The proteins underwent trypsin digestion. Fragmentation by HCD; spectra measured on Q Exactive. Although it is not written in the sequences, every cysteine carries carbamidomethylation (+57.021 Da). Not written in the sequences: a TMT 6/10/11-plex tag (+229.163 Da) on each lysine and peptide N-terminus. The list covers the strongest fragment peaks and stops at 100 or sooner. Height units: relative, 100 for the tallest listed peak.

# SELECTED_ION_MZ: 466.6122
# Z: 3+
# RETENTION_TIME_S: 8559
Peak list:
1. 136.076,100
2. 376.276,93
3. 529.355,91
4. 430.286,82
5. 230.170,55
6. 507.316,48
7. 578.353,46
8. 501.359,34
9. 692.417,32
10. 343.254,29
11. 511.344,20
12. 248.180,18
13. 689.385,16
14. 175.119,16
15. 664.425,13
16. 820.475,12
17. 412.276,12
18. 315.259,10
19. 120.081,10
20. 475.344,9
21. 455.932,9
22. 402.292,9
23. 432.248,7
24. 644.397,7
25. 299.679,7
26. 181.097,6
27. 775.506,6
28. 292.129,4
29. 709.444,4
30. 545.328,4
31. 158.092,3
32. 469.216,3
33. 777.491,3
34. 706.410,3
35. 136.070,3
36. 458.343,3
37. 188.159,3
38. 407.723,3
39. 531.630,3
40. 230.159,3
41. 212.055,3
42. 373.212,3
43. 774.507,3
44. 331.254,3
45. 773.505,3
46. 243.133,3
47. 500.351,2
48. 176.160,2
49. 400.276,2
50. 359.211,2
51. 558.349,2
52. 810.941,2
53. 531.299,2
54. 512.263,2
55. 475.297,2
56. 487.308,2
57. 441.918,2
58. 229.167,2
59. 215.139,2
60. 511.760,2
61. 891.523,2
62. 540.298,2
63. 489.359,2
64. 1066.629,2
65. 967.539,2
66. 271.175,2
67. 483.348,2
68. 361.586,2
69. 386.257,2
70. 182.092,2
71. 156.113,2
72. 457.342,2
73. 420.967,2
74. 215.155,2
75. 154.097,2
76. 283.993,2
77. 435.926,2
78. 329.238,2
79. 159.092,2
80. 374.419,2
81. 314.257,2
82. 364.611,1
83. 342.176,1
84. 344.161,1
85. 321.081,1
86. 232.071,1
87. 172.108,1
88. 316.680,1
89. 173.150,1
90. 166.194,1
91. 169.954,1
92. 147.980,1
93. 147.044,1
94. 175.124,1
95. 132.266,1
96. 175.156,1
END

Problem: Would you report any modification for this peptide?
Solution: None.

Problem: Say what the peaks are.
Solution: 136.076 (Imm-Y), 230.170 (cleaved tag), 292.129 (YQ internal), 315.259 (a1), 343.254 (b1), 376.276 (y1), 402.292 (a2), 412.276 (b2-18), 430.286 (b2), 501.359 (a3), 507.316 (y2), 511.344 (b3-18), 529.355 (b3), 578.353 (y3), 664.425 (a4), 689.385 (y4-17), 692.417 (b4), 706.410 (y4), 820.475 (b5)

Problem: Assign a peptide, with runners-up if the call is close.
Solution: LSVYQAMK
Estimated probability: 99%